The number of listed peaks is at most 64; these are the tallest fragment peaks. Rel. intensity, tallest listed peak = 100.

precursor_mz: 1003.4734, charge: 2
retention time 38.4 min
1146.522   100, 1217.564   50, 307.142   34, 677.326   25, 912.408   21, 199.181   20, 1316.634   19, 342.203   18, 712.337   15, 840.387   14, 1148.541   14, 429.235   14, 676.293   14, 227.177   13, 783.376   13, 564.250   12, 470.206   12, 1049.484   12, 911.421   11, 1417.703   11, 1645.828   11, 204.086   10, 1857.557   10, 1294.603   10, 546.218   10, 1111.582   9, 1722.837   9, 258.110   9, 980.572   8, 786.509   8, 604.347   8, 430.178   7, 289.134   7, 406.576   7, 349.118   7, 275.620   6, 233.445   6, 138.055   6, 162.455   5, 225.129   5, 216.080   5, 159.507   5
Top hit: LLDSC[+57.0215]TVAPHEAELYC[+57.0215]K
Match confidence: firm
Alternatives: n/a
Chemical formula: C86H136N22O29S2
Mass error: +1.9 ppm
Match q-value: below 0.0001
Observed mass: 2004.932 Da
Fragment assignments:
1146.522   100 y9, 1217.564   50 y10, 307.142   34 y2, 677.326   25 PHEAEL internal, 912.408   21 y7, 199.181   20 a2, 1316.634   19 y11, 342.203   18 b3, 712.337   15 y5, 840.387   14 unknown, 1148.541   14 unknown, 429.235   14 b4, 676.293   14 unknown, 227.177   13 b2, 783.376   13 y6, 564.250   12 unknown, 470.206   12 y3, 1049.484   12 y8, 911.421   11 unknown, 1417.703   11 y12, 1645.828   11 unknown, 204.086   10 unknown, 1857.557   10 unknown, 1294.603   10 b12, 546.218   10 unknown, 1111.582   9 unknown, 1722.837   9 unknown, 258.110   9 unknown, 980.572   8 unknown, 786.509   8 unknown, 604.347   8 unknown, 430.178   7 unknown, 289.134   7 y2-H2O, 406.576   7 unknown, 349.118   7 SC[+57.0215]T internal, 275.620   6 unknown, 233.445   6 unknown, 138.055   6 unknown, 162.455   5 unknown, 225.129   5 unknown, 216.080   5 unknown, 159.507   5 unknown

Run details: Protease for the digest: trypsin. Fragmentation was done with HCD.